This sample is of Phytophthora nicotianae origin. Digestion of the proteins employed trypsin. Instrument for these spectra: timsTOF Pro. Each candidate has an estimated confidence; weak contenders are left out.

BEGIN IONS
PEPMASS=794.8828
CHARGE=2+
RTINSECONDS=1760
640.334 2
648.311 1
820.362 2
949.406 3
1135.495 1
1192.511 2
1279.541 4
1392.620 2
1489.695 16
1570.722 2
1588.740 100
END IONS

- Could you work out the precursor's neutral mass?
  The expression (m/z − 1.00728) × 2 evaluates to 1587.751 Da.

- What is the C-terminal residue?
  That is arginine (R).

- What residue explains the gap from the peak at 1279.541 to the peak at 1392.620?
  Subtraction gives 113.079, which matches the residue mass of leucine or isoleucine (L/I) (113.084).

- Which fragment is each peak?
  1588.740 precursor; 1489.695 y13; 1279.541 y11; 949.406 y8; 820.362 y7; 1192.511 y10; 1392.620 y12; 640.334 b6; 1135.495 y9; 648.311 y5

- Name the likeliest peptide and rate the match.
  {"VPISGWEGDNMIDR": 0.99}